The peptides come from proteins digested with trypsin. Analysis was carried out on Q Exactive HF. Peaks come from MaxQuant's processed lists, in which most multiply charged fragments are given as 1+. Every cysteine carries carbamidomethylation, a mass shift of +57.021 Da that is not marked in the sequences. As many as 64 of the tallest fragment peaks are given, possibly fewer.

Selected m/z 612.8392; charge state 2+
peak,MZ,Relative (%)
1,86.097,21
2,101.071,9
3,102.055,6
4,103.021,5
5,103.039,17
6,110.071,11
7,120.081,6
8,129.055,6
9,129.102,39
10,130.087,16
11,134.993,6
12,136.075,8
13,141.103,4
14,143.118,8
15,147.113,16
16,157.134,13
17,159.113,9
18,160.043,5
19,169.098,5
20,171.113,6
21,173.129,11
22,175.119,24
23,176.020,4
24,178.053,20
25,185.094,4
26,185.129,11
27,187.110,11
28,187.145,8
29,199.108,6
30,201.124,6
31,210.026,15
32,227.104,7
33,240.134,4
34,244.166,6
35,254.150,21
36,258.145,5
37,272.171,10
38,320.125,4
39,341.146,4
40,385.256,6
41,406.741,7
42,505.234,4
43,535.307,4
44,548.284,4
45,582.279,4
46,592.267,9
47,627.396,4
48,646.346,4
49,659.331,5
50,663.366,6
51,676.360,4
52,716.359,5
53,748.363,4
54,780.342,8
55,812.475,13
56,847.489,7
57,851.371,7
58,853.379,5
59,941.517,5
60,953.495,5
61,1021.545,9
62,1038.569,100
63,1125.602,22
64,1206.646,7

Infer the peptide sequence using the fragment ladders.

Precursor m/z 612.8392 at 2+ works out to 1223.664 Da neutral mass.

y series, read from the C-terminus, beginning at water plus a proton (19.018):
y1 175.119: +156.101 = R
y2 272.171: +97.052 = P
y3 385.256: +113.085 = L/I
y5 627.396: +242.140 = possibly E + L/I, or K + N (order not shown)
y7 812.475: +185.079 = possibly A + N, or G + Q (order not shown)
y8 941.517: +129.042 = E
y9 1038.569: +97.052 = P
y10 1125.602: +87.033 = S
From: last y ion; to: whole peptide (MH+); difference: 99.07 = V

Together the steps give VSPE<185.079><242.140>LPR, with each open stretch written as its mass. Leu and Ile weigh the same, so both are written L.

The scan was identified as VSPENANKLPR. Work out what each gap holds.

185.079 = NA (calculated 185.080)
242.140 = NK (calculated 242.138)
Total: 1223.662 Da calculated, 1223.664 Da from the precursor.

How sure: 0.99
Explained peaks: 86.097 is L/I immonium, 102.055 is E immonium, 159.113 is a2, 169.098 is b2-H2O, 175.119 is y1, 187.110 is b2, 272.171 is y2, 341.146 is int. PEN, 385.256 is y3, 406.741 is y7 2+, 627.396 is y5, 812.475 is y7, 941.517 is y8, 1021.545 is y9-NH3, 1038.569 is y9, 1125.602 is y10